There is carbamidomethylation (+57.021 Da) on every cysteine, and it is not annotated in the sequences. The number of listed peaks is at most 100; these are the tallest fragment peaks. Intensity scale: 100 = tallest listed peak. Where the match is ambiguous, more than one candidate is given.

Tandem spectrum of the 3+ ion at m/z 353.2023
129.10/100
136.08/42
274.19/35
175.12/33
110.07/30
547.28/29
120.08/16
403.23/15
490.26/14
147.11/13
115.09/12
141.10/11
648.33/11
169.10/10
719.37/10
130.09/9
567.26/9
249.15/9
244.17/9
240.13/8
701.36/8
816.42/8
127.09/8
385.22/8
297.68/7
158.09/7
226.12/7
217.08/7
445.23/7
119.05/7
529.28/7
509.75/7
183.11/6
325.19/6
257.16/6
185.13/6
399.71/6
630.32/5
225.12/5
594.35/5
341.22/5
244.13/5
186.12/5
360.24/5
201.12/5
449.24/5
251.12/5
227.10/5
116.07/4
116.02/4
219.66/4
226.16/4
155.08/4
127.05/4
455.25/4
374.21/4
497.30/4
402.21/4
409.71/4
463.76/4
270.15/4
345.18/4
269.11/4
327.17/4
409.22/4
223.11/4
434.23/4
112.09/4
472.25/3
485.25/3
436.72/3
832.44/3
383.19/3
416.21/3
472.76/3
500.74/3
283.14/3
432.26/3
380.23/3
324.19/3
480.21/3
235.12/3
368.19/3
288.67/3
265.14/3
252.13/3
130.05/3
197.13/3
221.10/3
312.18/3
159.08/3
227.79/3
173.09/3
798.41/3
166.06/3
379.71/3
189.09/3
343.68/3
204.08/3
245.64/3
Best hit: LKPATGSEVR
Match confidence: 0.90
Modified residues: none
Cleavages seen: 9 of 9
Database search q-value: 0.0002
Source protein: Bridge-like lipid transfer protein family member 2 (Bltp2, Q5SYL3)
Residues: 2183-2192
Peak labels:
mz,ion
112.09,imm(R-NH3)
158.09,y1-NH3
175.12,y1
197.13,b4-NH3++
245.64,y4++
252.13,int(PAT-H2O)
257.16,y2-NH3
265.14,y5-H2O++
270.15,int(PAT)
274.19,y2
327.17,int(PATG)
385.22,y3-H2O
399.71,y8-H2O++
403.23,y3
463.76,y9-H2O++
472.25,y4-H2O
472.76,y9++
490.26,y4
529.28,y5-H2O
547.28,y5
630.32,y6-H2O
648.33,y6
701.36,y7-H2O
719.37,y7
798.41,y8-H2O
816.42,y8

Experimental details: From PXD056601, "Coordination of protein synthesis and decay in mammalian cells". The sample was taken from Mus musculus. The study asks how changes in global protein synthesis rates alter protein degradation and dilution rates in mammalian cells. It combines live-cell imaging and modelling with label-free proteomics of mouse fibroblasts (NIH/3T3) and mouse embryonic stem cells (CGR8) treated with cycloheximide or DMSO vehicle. Digestion of the proteins employed trypsin. MS/MS on Orbitrap Exploris 480, fragmentation by HCD.